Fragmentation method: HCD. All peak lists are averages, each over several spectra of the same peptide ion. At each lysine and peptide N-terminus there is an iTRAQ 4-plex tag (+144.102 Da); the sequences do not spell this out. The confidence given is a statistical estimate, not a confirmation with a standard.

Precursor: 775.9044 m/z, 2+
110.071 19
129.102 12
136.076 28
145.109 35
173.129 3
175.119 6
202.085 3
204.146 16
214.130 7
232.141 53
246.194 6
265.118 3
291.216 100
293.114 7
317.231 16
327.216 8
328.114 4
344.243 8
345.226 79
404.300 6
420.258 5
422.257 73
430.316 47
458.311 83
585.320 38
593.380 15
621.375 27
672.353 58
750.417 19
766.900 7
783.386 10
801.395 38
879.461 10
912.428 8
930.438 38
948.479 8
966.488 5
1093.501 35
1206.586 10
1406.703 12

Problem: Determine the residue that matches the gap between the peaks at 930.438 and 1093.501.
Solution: Spacing 163.063 -> tyrosine (Y), residue mass 163.063.

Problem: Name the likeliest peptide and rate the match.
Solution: SLLYEESYMK 0.99

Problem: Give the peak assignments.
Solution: 136.08 = imm. Y; 145.11 = whole tag; 204.15 = a_1; 232.14 = b_1; 265.12 = int(YE-CO); 291.22 = y_1; 293.11 = int(YE); 317.23 = a_2; 327.22 = b_2-H2O; 345.23 = b_2; 422.26 = y_2; 430.32 = a_3; 458.31 = b_3; 585.32 = y_3; 593.38 = a_4; 621.38 = b_4; 672.35 = y_4; 750.42 = b_5; 766.90 = precursor-H2O++; 783.39 = y_5-H2O; 801.40 = y_5; 879.46 = b_6; 912.43 = y_6-H2O; 930.44 = y_6; 948.48 = b_7-H2O; 966.49 = b_7; 1093.50 = y_7; 1206.59 = y_8

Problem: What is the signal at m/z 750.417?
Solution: What appears at m/z 750.417 is b_5, namely the first 5 residues (SLLYE), charge 1+.

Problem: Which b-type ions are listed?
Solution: b1, b2, b3, b4, b5, b6 and b7.

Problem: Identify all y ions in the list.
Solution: y1, y2, y3, y4, y5, y6, y7 and y8.